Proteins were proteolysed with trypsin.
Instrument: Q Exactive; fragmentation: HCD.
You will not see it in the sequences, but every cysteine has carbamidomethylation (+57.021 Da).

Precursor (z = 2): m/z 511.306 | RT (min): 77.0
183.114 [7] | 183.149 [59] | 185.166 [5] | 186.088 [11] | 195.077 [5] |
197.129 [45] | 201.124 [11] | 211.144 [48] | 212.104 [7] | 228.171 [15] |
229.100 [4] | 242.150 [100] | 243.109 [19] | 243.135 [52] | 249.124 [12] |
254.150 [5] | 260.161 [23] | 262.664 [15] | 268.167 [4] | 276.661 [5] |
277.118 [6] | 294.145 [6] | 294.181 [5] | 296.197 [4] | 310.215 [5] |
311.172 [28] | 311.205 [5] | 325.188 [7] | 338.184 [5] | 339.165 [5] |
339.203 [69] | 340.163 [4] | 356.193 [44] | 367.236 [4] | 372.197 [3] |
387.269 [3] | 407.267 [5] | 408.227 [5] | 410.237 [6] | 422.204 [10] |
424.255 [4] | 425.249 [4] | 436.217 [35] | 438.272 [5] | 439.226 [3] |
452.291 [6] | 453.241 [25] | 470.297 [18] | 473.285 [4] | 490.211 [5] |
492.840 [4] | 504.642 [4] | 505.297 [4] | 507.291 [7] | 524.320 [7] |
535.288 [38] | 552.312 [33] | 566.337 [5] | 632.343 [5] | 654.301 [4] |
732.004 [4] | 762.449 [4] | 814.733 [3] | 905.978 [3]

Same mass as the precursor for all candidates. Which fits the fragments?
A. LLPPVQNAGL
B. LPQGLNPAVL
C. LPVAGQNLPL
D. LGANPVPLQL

D fits best. The number of matched b and y ions is 2 for A, 2 for B, 4 for C and 7 for D.

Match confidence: 98%
Ion assignments:
242.150,b3
339.203,int(PLQ)
183.149,int(PL-CO)
243.135,y2-NH3
211.144,int(PL)
197.129,int(PV)
356.193,b4
535.288,b6-NH3
436.217,b5-NH3
552.312,b6
311.172,int(NPV)
453.241,b5
260.161,y2
243.109,int(GAN)
470.297,y4
186.088,int(AN)
212.104,int(NP)
524.320,a6
339.165,b4-NH3
407.267,int(PVPL)
438.272,int(VPLQ)
294.181,int(PVP)
338.184,b4-H2O
408.227,int(NPVP)
632.343,b7-NH3
310.215,int(VPL)
762.449,b8
425.249,a5
340.163,int(GANP)